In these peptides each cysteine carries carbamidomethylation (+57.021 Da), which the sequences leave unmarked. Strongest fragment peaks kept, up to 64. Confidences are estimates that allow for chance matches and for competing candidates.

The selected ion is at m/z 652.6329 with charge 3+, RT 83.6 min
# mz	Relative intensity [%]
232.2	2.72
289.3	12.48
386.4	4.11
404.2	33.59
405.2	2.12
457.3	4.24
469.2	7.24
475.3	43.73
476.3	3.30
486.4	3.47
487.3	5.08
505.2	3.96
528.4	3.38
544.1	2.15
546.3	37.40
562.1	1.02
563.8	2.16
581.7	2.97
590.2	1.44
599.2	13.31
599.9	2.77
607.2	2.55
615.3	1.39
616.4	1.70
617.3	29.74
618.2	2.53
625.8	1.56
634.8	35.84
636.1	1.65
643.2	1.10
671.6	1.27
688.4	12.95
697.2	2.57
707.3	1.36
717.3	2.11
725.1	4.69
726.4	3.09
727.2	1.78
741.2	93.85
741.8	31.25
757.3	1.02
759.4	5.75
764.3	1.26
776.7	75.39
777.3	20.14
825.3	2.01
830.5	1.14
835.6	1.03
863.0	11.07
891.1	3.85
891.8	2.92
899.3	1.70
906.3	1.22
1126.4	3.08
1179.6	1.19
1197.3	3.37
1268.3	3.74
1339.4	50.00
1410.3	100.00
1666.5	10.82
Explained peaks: 232.2 y2; 289.3 y3; 404.2 y4; 405.2 y4 isotope; 457.3 y5-H2O; 475.3 y5; 476.3 y5 isotope; 505.2 b6; 546.3 y6; 563.8 b13++; 599.2 b14++ or y7-H2O; 617.3 y7; 618.2 y7 isotope; 634.8 b15++; 688.4 y8; 717.3 y17-H2O++; 725.1 b8; 741.2 b18++; 759.4 y9; 776.7 b19++; 825.3 b20-H2O++; 863.0 b21++; 1126.4 b13; 1339.4 b16
First choice: GGYGGLGYGSDAAAAAAAADGGR
Conf.: 99%
Mods: none; Elemental formula: C81H122N26O31; Precursor error: -0.0 ppm; Share of listed intensity explained: 67%; Protein match: Major ampullate spidroin 3B variant 2 (MaSp3B2, A0A8X7BMF5); Position in protein: 905-927; Protein's organism: Trichonephila clavipes; Precursor neutral mass: 1954.877 Da

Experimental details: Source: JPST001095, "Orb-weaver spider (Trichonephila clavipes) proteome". organism=Trichonephila clavipes. Sample conditions: material: dragline silk. The peptides come from proteins digested with trypsin. Instrument: LTQ Orbitrap. Fragment tolerance: 0.5 m/z.